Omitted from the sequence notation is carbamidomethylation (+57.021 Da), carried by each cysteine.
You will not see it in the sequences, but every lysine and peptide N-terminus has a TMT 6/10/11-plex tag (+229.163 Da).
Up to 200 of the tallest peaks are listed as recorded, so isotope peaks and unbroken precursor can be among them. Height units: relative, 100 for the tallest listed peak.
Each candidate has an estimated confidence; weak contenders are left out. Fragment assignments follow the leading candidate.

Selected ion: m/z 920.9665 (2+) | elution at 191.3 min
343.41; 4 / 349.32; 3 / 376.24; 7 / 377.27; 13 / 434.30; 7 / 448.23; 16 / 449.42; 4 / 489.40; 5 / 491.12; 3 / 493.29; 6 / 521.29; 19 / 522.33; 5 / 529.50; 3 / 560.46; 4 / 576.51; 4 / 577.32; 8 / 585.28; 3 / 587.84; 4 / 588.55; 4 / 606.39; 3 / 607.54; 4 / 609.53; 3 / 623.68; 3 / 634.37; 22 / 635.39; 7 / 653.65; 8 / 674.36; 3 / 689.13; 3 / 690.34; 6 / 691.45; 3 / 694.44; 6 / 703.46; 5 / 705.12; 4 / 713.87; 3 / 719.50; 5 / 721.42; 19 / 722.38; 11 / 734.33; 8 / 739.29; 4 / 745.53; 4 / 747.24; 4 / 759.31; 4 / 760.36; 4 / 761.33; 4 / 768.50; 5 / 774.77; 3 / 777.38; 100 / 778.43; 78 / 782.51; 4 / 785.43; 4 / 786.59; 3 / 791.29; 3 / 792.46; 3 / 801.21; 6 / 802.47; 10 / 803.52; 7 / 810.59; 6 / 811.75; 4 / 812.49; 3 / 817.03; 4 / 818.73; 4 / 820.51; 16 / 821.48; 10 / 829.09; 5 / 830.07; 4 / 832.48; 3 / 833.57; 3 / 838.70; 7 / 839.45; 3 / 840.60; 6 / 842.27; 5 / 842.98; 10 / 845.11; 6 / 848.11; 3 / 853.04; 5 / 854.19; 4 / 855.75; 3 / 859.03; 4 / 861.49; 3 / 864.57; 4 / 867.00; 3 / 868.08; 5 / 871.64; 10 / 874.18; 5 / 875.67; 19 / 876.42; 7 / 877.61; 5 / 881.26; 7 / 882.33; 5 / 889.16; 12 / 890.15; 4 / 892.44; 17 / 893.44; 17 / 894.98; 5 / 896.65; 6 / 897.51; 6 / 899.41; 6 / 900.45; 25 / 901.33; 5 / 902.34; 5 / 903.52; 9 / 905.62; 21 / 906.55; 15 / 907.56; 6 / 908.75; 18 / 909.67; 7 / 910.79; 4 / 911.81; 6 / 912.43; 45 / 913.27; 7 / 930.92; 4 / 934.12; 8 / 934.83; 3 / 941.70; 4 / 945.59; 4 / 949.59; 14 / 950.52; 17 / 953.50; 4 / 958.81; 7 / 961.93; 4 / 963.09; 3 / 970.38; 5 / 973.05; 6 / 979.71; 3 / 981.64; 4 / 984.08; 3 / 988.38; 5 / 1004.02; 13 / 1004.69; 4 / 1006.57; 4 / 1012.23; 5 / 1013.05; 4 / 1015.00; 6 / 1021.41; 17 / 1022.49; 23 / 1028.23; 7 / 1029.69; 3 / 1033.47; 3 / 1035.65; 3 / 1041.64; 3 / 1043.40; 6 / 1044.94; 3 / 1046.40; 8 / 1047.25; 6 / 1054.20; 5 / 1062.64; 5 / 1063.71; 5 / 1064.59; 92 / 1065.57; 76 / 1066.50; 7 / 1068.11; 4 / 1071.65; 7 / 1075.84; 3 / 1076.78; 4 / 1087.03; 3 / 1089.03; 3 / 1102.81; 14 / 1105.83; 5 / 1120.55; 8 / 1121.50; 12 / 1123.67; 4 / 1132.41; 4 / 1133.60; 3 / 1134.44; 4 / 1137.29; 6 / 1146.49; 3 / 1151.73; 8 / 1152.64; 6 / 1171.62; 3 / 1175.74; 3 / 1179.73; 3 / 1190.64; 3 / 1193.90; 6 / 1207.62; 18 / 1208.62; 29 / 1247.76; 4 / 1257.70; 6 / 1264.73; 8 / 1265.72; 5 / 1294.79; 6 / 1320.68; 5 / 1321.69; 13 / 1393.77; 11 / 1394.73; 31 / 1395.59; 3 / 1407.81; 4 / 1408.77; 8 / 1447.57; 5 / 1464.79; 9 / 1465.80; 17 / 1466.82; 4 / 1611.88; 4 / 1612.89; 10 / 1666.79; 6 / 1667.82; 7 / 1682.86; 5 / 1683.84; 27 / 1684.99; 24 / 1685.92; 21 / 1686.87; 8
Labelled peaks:
- y(6), 777.38
- b(8), 1064.59
- b(8) M+1, 1065.57
- precursor-H2O²⁺, 912.43
- b(4), 634.37
- b(5), 721.42
- b(3), 521.29
- y(10), 1207.62
- y(7), 892.44
- y(8), 1021.41
- b(6), 820.51
- y(3), 448.23
- b(7), 949.59
- b(1), 377.27
- b(11), 1393.77
- b(5) M+1, 722.38
- b(6)-H2O, 802.47
- b(6) M+1, 821.48
- y(13), 1464.79
- b(10), 1264.73
- y(4), 577.32
- y(9), 1120.55
- b(2), 434.30
- b(13) M+1, 1667.82
- b(4) M+1, 635.39
- y(5), 690.34
- b(13), 1666.79
- a(3), 493.29
- y(11), 1320.68
- b(5)-H2O, 703.46
- b(3) M+1, 522.33
- b(10) M+1, 1265.72
- y(3) M+1, 449.42
- a(4), 606.39
- y(5) M+1, 691.45
- a(1), 349.32
Putative peptide: FGSLSVEDSLECLR
Reliability: very high, 99%
Elemental formula: C76[13C]4H130N19[15N]O27S
Monoisotopic mass: 1839.9240 Da
Error: -3.0 ppm
Explained intensity: 36%
Cleavages seen: 12 of 13
Neutral mass: 1839.918 Da
Peptide ends: one end was not made by the enzyme
Order taken from the database: C12-L13

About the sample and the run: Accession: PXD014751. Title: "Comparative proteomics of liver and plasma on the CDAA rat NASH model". This sample is of Rattus norvegicus origin. The peptides come from proteins digested with trypsin. Note that the data were acquired on Orbitrap Fusion Lumos with CID fragmentation. The fragment scans are low resolution (about ±0.5 m/z).